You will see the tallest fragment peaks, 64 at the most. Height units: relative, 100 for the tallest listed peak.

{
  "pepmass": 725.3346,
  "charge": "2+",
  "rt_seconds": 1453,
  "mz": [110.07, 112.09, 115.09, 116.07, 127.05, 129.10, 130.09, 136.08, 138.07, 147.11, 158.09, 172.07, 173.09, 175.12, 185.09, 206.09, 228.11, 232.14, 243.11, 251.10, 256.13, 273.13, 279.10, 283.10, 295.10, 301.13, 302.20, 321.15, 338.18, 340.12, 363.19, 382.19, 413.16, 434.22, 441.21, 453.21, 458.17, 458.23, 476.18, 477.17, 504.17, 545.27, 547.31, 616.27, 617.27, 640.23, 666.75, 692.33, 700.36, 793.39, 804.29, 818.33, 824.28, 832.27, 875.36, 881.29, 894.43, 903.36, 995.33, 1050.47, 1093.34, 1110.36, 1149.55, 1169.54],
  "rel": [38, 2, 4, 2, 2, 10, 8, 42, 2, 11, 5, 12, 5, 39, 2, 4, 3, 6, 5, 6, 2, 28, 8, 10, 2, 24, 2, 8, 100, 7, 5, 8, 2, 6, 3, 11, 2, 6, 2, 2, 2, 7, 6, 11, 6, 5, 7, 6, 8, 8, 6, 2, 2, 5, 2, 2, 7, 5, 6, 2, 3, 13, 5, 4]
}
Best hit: HYVDEC(cam)VLASEK [very high]
Molecular formula: C62H96N16O22S
Error: -4.1 ppm
Explained intensity: 36%
Identified fragments:
147.11 y(1)
363.19 y(3)
434.22 y(4)
547.31 y(5)
1050.47 y(9)
1149.55 y(10)
301.13 b(2)
804.29 b(6)
903.36 b(7)
129.10 y(1)-H2O
130.09 y(1)-NH3
382.19 b(3)-H2O
273.13 a(2)
875.36 a(7)
504.17 int VDEC(cam)
110.07 immonium H
136.08 immonium Y
Apparently also in the isolation window: YDSSTTTFSPEGR [z=2] - y(1) 175.12, y(2) 232.14, b(2) 279.10, y(4) 458.23, y(5) 545.27, y(6) 692.33, y(7) 793.39, y(8) 894.43, y(11) 1169.54

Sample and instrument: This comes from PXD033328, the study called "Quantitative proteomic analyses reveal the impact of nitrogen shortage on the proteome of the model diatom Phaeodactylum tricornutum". The sample material stems from Phaeodactylum tricornutum. Recorded for this sample: strain: Pt1 CCMP2561; material: cells; time: 7 days. The peptides result from digestion with trypsin. The instrument in this experiment was Q Exactive HF; ions were fragmented by HCD.